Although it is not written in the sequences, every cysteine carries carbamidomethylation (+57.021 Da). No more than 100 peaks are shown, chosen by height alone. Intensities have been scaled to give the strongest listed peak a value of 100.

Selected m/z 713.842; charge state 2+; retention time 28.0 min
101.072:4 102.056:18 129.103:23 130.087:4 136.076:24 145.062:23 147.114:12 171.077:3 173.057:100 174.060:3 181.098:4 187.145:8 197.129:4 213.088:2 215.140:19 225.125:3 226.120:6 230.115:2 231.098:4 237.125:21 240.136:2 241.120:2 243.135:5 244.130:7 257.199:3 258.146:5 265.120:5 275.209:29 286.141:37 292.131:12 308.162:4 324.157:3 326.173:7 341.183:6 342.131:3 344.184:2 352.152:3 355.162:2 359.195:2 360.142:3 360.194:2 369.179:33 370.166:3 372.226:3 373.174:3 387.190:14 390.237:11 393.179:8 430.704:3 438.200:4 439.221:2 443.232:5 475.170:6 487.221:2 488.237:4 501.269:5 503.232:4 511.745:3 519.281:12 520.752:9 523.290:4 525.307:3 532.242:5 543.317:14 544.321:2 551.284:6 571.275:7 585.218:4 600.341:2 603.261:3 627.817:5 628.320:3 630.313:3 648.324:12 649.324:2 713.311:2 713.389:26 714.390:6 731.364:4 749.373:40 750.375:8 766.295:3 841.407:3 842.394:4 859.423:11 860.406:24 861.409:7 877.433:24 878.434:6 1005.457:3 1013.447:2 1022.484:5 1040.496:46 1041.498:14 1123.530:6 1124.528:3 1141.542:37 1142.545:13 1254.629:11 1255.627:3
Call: (carb)-ELTYQTEEDKK
Assignment confidence: 0.99
PTMs: carbamylation on the N-terminus
Calculated monoisotopic mass: 1425.6624 Da
Protein: Myosin-6 (MYH6, P13533)
Species: Homo sapiens
Fragment annotation: 147.114 y1, 275.209 y2, 390.237 y3, 519.281 y4, 648.324 y5, 749.373 y6, 877.433 y7, 439.221 y7++, 1040.496 y8, 520.752 y8++, 1141.542 y9, 571.275 y9++, 1254.629 y10, 627.817 y10++, 173.057 b1, 286.141 b2, 387.190 b3, 129.103 y1-H2O, 130.087 y1-NH3, 257.199 y2-H2O, 372.226 y3-H2O, 501.269 y4-H2O, 630.313 y5-H2O, 731.364 y6-H2O, 859.423 y7-H2O, 860.406 y7-NH3, 430.704 y7-NH3++, 1022.484 y8-H2O, 511.745 y8-H2O++, 1123.530 y9-H2O, 369.179 b3-H2O, 532.242 b4-H2O, 145.062 a1, 258.146 a2, 359.195 a3, 187.145 int(LT-CO), 197.129 int(LT-H2O), 213.088 int(TE-H2O), 215.140 int(LT), 230.115 int(QT), 231.098 int(TE), 237.125 int(TY-CO), 244.130 int(DK), 265.120 int(TY), 292.131 int(YQ), 342.131 int(TEE-H2O), 355.162 int(EDK-H2O), 360.142 int(TEE), 373.174 int(EDK), 393.179 int(TYQ), 475.170 int(TEED), 101.072 Q immonium, 102.056 E immonium, 136.076 Y immonium, 174.060 b1 M+1, 628.320 y10++ M+1, 649.324 y5 M+1, 750.375 y6 M+1, 861.409 y7-NH3 M+1, 878.434 y7 M+1, 1041.498 y8 M+1, 1124.528 y9-H2O M+1, 1142.545 y9 M+1, 1255.627 y10 M+1

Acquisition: Taxonomy: Homo sapiens. Experimental condition: clinical group: histologically normal; time: adult; material: heart; extract: basic reversed-phase peptide fractionation; method: basic reversed-phase fractionation, LTQ Orbitrap Velos; fraction: 19. Digested with trypsin. Fragmentation used: HCD.